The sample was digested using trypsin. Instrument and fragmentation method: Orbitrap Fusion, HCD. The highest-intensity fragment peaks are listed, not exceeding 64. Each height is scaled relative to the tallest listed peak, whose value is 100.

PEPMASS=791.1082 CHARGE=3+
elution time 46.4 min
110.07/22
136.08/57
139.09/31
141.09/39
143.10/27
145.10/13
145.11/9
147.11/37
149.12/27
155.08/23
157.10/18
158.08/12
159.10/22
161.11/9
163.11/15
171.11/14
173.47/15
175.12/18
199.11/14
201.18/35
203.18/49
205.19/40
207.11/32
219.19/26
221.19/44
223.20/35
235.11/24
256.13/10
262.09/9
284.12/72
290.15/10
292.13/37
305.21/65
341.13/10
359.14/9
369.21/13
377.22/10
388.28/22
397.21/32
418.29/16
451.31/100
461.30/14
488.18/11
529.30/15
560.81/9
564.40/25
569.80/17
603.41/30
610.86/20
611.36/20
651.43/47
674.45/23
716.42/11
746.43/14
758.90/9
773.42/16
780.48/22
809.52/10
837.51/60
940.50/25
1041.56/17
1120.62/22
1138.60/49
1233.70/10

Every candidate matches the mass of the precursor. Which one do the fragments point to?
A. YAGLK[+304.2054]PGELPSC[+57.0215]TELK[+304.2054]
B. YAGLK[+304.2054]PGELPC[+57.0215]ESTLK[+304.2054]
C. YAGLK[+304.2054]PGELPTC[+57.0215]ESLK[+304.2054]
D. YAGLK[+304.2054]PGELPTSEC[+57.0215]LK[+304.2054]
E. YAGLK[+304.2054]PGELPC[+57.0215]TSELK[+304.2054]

(C)

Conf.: near certain
Interpreted peaks:
451.31,y1
564.40,y2
651.43,y3
780.48,y4
940.50,y5
1041.56,y6
1138.60,y7
569.80,y7++
235.11,b2
292.13,b3
837.51,b5
1120.62,b8
560.81,b8++
1233.70,b9
716.42,b11++
758.90,y11-H2O++
207.11,a2
809.52,a5
284.12,int(PGE)
341.13,int(PTC[+57.0215]-H2O)
359.14,int(PTC[+57.0215])
603.41,int(GLK[+304.2054])
674.45,int(AGLK[+304.2054])
136.08,imm. Y